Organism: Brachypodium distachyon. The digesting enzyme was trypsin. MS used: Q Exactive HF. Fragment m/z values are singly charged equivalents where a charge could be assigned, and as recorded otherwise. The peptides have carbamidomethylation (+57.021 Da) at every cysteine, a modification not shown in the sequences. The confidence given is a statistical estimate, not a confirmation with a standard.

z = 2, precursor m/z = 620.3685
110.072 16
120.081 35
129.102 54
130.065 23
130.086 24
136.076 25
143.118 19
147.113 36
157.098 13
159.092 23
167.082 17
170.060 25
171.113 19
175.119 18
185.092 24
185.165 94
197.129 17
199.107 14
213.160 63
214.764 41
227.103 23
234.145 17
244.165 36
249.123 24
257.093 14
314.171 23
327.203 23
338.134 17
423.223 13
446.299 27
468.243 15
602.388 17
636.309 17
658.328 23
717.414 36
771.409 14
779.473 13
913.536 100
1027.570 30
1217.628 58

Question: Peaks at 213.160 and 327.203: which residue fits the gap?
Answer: The gap amounts to 114.043; the matching residue is asparagine (N) at residue mass 114.043.

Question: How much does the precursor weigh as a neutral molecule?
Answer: Computed: 1238.722 Da. Method: (m/z − 1.00728) × 2.

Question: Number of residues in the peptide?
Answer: Residues: 12.

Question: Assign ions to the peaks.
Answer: 147.113 y1 +K | 234.145 y2 +S | 446.299 y4 +IV | 602.388 y6 +GV | 717.414 y7 +D | 913.536 y9 +PV | 1027.570 y10 +N | 213.160 b2 +IV | 327.203 b3 +N | 129.102 y1-H2O | 130.086 y1-NH3 | 185.165 a2 | 157.098 GV internal | 197.129 PV internal | 468.243 PVDGV internal

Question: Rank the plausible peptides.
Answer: IVNPVDGVIVSK
Confidence: 99%
Also possible: none close

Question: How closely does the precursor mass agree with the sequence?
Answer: The deviation from the calculated m/z of 620.3690 is -0.8 ppm.

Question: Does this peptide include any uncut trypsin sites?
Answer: There are none.